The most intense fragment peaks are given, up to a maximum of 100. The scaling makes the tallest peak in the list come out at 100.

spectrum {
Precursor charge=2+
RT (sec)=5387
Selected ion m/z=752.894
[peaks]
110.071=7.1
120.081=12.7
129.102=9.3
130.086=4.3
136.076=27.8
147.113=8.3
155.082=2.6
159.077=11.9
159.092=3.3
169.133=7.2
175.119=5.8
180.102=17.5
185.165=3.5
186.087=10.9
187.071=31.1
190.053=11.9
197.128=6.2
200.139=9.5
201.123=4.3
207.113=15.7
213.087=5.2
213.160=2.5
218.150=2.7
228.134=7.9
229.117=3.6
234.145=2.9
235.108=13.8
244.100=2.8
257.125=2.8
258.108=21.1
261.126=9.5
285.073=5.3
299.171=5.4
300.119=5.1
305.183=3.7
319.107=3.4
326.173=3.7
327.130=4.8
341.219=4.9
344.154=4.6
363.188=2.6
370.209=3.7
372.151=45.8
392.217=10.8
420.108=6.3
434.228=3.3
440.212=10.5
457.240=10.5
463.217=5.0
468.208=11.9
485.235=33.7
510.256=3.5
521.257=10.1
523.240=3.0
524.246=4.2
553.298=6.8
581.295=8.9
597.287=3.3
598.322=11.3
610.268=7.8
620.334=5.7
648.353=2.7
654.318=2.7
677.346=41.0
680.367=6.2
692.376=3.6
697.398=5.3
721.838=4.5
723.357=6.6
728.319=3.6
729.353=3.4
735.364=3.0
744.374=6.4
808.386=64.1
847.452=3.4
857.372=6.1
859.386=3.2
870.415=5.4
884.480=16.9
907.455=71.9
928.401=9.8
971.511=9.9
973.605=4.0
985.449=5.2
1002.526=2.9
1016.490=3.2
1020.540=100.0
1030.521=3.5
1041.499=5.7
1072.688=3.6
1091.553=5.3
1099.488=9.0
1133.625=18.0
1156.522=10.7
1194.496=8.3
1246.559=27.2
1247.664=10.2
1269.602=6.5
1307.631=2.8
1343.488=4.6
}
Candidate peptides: {"DAANILVMGVESSAK": "secure, 99%"}
PTMs: none
Intensity explained: 59%
Bond coverage: 12 of 14
Organism: Rattus norvegicus
Neutral mass: 1503.773 Da
Order not shown by the fragments: D1-A2, G9-V10
Marked peaks:
  1020.540 y10
  907.455 y9
  808.386 y8
  372.151 b4
  677.346 y7
  485.235 b5
  187.071 b2
  258.108 b3
  1133.625 y11
  159.077 a2
  468.208 b5-NH3
  598.322 b6
  186.087 int(AN)
  392.217 y4
  457.240 a5
  1247.664 y12
  521.257 y5
  200.139 y2-H2O
  129.102 y1-H2O
  581.295 b6-NH3
  147.113 y1
  228.134 int(NI)
  744.374 p-NH3 2+
  680.367 b7-NH3
  299.171 int(ANI)
  341.219 int(NIL)
  344.154 a4
  201.123 y2-NH3
  130.086 y1-NH3
  305.183 y3
  370.209 int(AANI)
  229.117 int(VE)
  185.165 int(LV-CO)
  1002.526 y10-H2O
  257.125 int(AAN)
  218.150 y2
  213.160 int(LV)

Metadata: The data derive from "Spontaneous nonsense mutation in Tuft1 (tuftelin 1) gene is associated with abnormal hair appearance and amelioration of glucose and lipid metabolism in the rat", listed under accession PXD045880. organism=Rattus norvegicus. Conditions of this sample: strain: BXH6 recombinant inbred; material: liver; genotype: Tuft1 nonsense mutant. Digestion of the proteins employed trypsin. Acquisition: HCD on Orbitrap Exploris 480.